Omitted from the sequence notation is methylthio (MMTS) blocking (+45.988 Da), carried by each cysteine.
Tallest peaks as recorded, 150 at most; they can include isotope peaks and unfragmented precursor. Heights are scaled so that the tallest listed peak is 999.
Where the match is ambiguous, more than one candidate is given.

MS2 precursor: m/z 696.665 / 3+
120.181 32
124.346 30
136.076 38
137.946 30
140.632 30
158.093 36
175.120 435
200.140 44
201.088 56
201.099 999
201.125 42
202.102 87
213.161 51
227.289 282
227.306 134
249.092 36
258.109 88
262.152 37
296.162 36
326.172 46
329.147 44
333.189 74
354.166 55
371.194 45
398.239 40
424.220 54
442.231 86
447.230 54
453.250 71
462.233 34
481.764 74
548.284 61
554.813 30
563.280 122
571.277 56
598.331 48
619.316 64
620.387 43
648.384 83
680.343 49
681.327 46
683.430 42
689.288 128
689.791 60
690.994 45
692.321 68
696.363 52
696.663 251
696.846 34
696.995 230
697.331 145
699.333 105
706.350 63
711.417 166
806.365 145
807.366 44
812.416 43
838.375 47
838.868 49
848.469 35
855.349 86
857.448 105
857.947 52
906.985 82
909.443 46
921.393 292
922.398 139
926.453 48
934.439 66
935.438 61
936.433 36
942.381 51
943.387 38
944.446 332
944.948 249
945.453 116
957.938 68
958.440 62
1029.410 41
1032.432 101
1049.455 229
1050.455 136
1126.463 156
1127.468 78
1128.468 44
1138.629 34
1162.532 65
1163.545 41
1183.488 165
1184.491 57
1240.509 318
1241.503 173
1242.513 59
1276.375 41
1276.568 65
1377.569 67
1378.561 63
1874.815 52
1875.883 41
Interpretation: QEIAEQLNLQDNETEASR, confident
Mods: none
Calculated monoisotopic mass: 2086.9767 Da
Intensity explained: 30%
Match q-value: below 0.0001
Measured neutral mass: 2086.973 Da
Stretches of unproven order: Q1-E2
Ion assignments: [(175.12, "y1"), (262.15, "y2"), (333.19, "y3"), (462.23, "y4"), (563.28, "y5"), (692.32, "y6"), (806.37, "y7"), (921.39, "y8"), (1049.46, "y9"), (1162.53, "y10"), (1276.57, "y11"), (258.11, "b2"), (371.19, "b3"), (442.23, "b4"), (571.28, "b5"), (699.33, "b6"), (812.42, "b7"), (926.45, "b8"), (158.09, "y1-NH3"), (1032.43, "y9-NH3"), (354.17, "b3-NH3"), (424.22, "b4-H2O"), (681.33, "b6-H2O"), (909.44, "b8-NH3"), (690.99, "p-NH3+++"), (329.15, "int AEQ"), (807.37, "y7 M+1"), (922.40, "y8 M+1"), (1050.46, "y9 M+1"), (1163.55, "y10 M+1")]

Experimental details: Material from Arabidopsis thaliana was analysed. The study tests whether the nine ATG8 isoforms of Arabidopsis thaliana have specialised functions, using a nonuple atg8 mutant complemented with single isoforms. Proximity labelling proteomics (TurboID fused to ATG8A or ATG8H, with TurboID alone as control) in seedlings under nitrogen starvation or control medium identifies isoform-specific interactors. Recorded for this sample: strain: Col-0; material: seedlings, 7-day-old; extract: streptavidin pull-down of biotinylated proteins, on-bead trypsin digest. The protease used was trypsin. MS/MS on Orbitrap Exploris 480, fragmentation by HCD.